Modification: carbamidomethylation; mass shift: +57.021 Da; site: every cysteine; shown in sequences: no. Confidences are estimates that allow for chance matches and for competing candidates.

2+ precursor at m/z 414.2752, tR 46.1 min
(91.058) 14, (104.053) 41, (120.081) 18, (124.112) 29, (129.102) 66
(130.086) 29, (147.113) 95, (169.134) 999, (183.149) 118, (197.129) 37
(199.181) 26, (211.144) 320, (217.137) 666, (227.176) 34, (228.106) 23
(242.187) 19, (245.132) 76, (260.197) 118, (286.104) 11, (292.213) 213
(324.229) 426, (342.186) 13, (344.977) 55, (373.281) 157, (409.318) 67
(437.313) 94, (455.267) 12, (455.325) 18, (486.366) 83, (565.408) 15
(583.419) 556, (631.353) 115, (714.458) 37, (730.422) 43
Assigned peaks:
mz,ion
147.113,y1
260.197,y2
373.281,y3
486.366,y4
583.419,y5
292.213,y5(2+)
714.458,y6
245.132,b2
342.186,b3
455.267,b4
129.102,y1-H2O
130.086,y1-NH3
242.187,y2-H2O
217.137,a2
183.149,int. PL-CO
199.181,int. LL-CO
211.144,int. PL
227.176,int. LL
324.229,int. PLL
437.313,int. PLLL
104.053,immonium M
Best candidate: LMPLLLK
Estimated confidence: 99%
Close rivals: none
Mods: none
Calculated monoisotopic mass: 826.5350 Da
Precursor mass error: +1.0 ppm
Intensity explained: 69%
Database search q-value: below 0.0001
Measured neutral mass: 826.536 Da
Residues the ladder does not order: none

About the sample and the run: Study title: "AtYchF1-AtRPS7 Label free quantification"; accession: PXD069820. The sample under study is from Arabidopsis thaliana. Conditions of this sample: material: whole seedlings; time: 11 days old. Enzyme: trypsin. The measurements used Orbitrap Fusion Lumos as the mass spectrometer and HCD for fragmentation.